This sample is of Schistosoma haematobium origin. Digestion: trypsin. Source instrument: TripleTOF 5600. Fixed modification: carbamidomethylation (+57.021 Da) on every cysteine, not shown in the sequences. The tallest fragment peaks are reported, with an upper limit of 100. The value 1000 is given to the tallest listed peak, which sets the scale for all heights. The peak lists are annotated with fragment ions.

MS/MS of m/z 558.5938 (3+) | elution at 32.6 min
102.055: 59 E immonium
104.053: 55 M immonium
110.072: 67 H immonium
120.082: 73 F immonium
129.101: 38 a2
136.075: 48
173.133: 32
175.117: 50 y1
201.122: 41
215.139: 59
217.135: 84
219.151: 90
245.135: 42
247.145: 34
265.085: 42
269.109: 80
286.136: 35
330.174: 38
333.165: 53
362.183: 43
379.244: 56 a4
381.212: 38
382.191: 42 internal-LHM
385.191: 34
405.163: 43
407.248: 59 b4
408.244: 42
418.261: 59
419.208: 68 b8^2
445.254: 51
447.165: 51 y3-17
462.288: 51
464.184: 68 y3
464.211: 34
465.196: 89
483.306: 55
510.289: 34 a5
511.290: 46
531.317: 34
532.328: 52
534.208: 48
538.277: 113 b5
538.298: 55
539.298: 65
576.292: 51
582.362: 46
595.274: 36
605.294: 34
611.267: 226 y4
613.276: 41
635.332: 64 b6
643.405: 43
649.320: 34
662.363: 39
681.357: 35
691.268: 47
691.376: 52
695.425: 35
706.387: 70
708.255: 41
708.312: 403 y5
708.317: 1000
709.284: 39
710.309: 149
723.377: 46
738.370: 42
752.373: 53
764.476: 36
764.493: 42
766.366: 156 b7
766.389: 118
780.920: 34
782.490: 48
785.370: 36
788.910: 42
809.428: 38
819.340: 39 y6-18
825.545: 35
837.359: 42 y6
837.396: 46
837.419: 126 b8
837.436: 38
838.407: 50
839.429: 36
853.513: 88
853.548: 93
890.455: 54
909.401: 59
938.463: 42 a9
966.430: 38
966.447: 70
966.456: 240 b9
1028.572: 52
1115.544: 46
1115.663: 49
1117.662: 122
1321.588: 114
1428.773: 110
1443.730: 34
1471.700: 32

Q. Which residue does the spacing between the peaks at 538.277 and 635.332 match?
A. The spacing of 97.055 matches proline (P), whose residue mass is 97.053.

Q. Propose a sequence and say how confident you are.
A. GVLHMPMAEPFCER [high]

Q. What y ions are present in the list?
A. y1, y3, y4, y5 and y6.